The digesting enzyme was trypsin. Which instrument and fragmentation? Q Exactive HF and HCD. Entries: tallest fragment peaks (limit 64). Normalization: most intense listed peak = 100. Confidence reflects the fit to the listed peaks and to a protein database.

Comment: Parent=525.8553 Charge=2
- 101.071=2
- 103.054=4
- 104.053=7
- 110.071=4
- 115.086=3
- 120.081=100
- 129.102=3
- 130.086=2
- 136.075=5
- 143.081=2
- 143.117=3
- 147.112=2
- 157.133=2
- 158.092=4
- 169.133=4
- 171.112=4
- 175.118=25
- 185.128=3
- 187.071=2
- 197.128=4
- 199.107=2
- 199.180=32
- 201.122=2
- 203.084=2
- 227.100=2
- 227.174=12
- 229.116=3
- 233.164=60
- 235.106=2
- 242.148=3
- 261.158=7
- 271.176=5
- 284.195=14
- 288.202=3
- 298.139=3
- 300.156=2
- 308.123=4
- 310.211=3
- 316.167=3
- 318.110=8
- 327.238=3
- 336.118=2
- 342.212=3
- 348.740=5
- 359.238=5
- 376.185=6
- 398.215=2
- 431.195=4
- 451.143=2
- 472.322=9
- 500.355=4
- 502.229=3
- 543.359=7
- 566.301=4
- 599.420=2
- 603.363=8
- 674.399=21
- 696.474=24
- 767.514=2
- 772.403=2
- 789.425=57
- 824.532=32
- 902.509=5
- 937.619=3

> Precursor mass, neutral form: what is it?
Take the m/z, subtract 1.00728, multiply what remains by 2, and you get 1049.696 Da.

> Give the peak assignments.
175.118 is y1+ | 500.355 is y4+ | 599.420 is y5+ | 696.474 is y6+ | 348.740 is y6++ | 767.514 is y7+ | 824.532 is y8+ | 937.619 is y9+ | 227.174 is b2+ | 284.195 is b3+ | 158.092 is y1-NH3+ | 199.180 is a2+ | 242.148 is int(LGA) | 310.211 is int(PVL)

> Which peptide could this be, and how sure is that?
{"LLGAPVLLVR": "strong"}

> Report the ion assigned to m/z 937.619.
mz=937.619; ion=y9+; description=the last 9 residues (LGAPVLLVR), charge 1+

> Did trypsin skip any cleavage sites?
The peptide contains none.